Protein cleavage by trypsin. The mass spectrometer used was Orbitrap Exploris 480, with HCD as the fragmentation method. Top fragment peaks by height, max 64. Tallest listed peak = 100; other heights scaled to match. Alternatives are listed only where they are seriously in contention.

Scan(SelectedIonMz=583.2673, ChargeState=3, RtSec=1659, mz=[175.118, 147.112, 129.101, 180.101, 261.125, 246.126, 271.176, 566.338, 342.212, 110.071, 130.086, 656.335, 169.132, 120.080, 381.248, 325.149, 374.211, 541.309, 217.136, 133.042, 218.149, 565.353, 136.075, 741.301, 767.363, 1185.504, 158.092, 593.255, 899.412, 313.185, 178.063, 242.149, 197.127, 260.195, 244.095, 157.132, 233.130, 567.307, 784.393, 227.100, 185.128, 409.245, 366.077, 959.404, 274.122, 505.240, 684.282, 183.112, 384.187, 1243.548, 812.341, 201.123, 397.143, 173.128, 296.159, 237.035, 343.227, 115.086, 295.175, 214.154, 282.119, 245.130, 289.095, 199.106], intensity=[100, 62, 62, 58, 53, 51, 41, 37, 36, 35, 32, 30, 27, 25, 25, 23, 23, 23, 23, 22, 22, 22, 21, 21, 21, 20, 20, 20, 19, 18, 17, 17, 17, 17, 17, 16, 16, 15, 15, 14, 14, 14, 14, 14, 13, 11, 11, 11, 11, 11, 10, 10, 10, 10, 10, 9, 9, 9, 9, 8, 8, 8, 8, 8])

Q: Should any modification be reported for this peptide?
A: Yes, record oxidation on M2.

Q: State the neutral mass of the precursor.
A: In daltons, 1746.780, from (m/z − 1.00728) × 3.

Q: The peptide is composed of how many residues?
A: 15 residues.

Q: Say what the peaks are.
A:
147.112,y1
260.195,y2
541.309,y5
656.335,y6
784.393,y7
899.412,y8
1243.548,y11
261.125,b2
374.211,b3
129.101,y1-H2O
130.086,y1-NH3
767.363,y7-NH3
384.187,y7-NH3^2+
505.240,y9-H2O^2+
197.127,b2-CH4SO
233.130,a2
282.119,int(GSH)
397.143,int(DGSH)
110.071,imm(H)

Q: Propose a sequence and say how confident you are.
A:
  IM[Oxidation]IMTDQDQDGSHIK (98%)